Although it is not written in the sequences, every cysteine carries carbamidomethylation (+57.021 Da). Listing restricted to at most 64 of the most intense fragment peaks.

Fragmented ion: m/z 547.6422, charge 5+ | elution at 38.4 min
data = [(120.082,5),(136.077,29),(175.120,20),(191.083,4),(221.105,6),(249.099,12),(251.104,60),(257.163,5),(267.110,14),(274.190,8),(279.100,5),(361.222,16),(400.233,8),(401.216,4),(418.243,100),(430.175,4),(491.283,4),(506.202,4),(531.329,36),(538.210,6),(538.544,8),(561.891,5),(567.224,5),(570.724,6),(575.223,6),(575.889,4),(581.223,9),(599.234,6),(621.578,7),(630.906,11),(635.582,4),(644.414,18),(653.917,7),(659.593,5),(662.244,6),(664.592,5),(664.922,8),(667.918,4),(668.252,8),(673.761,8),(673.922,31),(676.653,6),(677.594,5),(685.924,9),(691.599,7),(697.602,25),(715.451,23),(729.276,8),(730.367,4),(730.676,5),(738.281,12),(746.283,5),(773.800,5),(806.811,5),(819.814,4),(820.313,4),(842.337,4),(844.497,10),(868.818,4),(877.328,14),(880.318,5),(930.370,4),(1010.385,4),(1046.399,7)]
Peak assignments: y1 +R = 175.12, y2 +V = 274.19, y3 +S = 361.22, y4 +G = 418.24, y5 +L = 531.33, y6 +I = 644.41, y7 +A = 715.45, y8 +E = 844.50, y9++ +H = 491.28, y13++ = 730.37, y20+++ = 730.68, b2 +DY = 279.10, b7 = 880.32, b10++ +SGH = 581.22, b13++ +NSE = 746.28, b14++ +F = 819.81, b15++ +D = 877.33, b16+++ +H = 630.91, b17++ +E = 1010.39, b17+++ = 673.92, b18+++ +A = 697.60, y2-NH3 = 257.16, y4-H2O = 400.23, y4-NH3 = 401.22, b15-NH3++ = 868.82, a2 = 251.10, internal-EH-H2O = 249.10, internal-EH = 267.11, internal-YEH = 430.18, Imm-F = 120.08, Imm-Y = 136.08, b14++ isotope = 820.31
Suggested sequence: DYEHYGDSGHNSEFDHEAILGSVR (confidence 0.99)
Modified residues: none
Monoisotopic mass: 2733.1692 Da
Mass error: +2.0 ppm
Backbone bonds with an ion: 16 of 23
Organism: Trichoplusia ni

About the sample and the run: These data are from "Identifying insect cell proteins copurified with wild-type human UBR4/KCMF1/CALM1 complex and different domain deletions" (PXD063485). In terms of species, the sample is from Trichoplusia ni. Experimental condition: strain: High Five cells; material: purified recombinant human UBR4/KCMF1/CALM1 complex with copurified insect proteins; extract: HisTrap affinity and size-exclusion purification. The proteins had been digested by trypsin. Instrument: Orbitrap Exploris 480; fragmentation: HCD.